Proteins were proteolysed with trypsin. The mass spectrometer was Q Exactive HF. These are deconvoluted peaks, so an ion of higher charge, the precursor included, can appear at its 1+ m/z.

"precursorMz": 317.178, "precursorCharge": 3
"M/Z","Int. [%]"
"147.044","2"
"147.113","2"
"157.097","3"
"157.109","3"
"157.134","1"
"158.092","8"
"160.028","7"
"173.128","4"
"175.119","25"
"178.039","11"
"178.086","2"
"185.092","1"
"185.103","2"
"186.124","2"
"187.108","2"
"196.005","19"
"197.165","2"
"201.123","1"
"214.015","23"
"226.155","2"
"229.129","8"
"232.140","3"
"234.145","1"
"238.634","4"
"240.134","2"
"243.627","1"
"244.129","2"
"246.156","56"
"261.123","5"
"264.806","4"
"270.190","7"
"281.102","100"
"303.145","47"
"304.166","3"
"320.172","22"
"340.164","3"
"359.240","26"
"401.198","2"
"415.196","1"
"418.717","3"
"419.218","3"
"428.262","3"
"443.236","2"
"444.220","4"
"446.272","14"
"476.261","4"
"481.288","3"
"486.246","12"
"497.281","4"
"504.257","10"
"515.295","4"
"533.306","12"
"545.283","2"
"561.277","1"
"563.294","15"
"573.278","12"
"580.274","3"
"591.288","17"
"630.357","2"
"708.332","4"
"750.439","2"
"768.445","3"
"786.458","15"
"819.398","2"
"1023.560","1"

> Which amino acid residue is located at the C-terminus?
It is arginine (R).

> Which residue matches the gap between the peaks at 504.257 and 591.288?
The difference is 87.031, which corresponds to serine (S), residue mass 87.032.

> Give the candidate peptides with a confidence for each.
  YRPSSLAR - confident, 99%

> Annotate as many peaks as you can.
  157.097 int(PS-CO)
  157.109 y1-H2O
  158.092 y1-NH3
  173.128 int(SL-CO)
  175.119 y1
  185.092 int(PS)
  201.123 int(SL)
  229.129 y2-NH3
  243.627 b4-H2O++
  246.156 y2
  303.145 b2-NH3
  320.172 b2
  359.240 y3
  428.262 y4-H2O
  446.272 y4
  476.261 a4
  486.246 b4-H2O
  504.257 b4
  515.295 y5-H2O
  533.306 y5
  563.294 a5
  573.278 b5-H2O
  591.288 b5
  630.357 y6
  768.445 y7-H2O
  786.458 y7